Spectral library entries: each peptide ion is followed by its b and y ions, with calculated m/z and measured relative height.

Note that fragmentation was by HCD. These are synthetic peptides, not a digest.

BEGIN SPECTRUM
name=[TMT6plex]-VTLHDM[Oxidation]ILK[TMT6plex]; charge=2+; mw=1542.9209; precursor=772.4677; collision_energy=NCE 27
- 329.239/63 = b1
- 376.276/67 = y1
- 430.286/40 = b2
- 489.360/36 = y2
- 501.286/26 = y6^2
- 543.370/62 = b3
- 602.444/15 = y3
- 608.352/31 = y8^2
- 680.429/38 = b4
- 749.479/65 = y4
- 795.456/100 = b5
- 864.506/30 = y5
- 942.492/7 = b6
- 1001.565/45 = y6
- 1055.576/13 = b7
- 1114.649/16 = y7
- 1168.660/19 = b8
- 1215.697/30 = y8
END SPECTRUM

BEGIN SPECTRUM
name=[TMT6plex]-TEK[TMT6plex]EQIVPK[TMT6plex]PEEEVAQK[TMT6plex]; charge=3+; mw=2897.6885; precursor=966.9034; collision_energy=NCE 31
- 331.218/2 = b1
- 376.276/15 = y1
- 460.260/4 = b2
- 473.784/2 = b4^2
- 504.334/10 = y2
- 537.813/10 = b5^2
- 575.371/12 = y3
- 594.355/33 = b6^2
- 643.890/65 = b7^2
- 674.440/8 = y4
- 692.416/2 = b8^2
- 803.482/8 = y5
- 806.969/100 = y10^2
- 817.518/2 = b3
- 856.503/15 = y11^2
- 871.045/60 = b9^2
- 913.045/4 = y12^2
- 932.525/8 = y6
- 946.561/6 = b4
- 977.075/4 = y13^2
- 984.093/10 = b11^2
- 1048.614/6 = b12^2
- 1074.620/6 = b5
- 1113.135/6 = b13^2
- 1158.620/27 = y8
- 1162.669/4 = b14^2
- 1187.704/12 = b6
- 1198.188/4 = b15^2
- 1220.225/2 = y15^2
- 1262.217/2 = b16^2
- 1286.772/21 = b7
- 1612.931/6 = y10
END SPECTRUM

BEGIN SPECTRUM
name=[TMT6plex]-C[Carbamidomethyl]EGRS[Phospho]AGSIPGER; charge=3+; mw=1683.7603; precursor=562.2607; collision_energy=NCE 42
- 175.119/100 = y1
- 181.095/3 = y3^2
- 229.622/11 = y4^2
- 361.183/9 = y3
- 366.687/33 = b4^2
- 390.201/17 = b1
- 450.186/8 = b5^2
- 458.236/84 = y4
- 514.215/7 = b7^2
- 519.243/26 = b2
- 571.320/12 = y5
- 576.265/17 = b3
- 658.352/11 = y6
- 715.373/47 = y7
- 786.410/24 = y8
END SPECTRUM

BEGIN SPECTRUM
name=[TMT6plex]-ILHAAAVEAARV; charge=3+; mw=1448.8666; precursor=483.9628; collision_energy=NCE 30
- 274.187/1 = y2
- 297.202/100 = b3^2
- 322.690/2 = y6^2
- 332.721/65 = b4^2
- 343.254/5 = b1
- 345.224/3 = y3
- 368.239/64 = b5^2
- 403.758/47 = b6^2
- 416.262/16 = y4
- 453.292/4 = b7^2
- 456.338/42 = b2
- 497.775/1 = y10^2
- 517.813/4 = b8^2
- 545.304/35 = y5
- 553.332/1 = b9^2
- 593.397/13 = b3
- 644.373/25 = y6
- 664.434/2 = b4
- 715.410/33 = y7
- 735.471/1 = b5
- 786.447/30 = y8
- 806.509/2 = b6
- 857.484/12 = y9
END SPECTRUM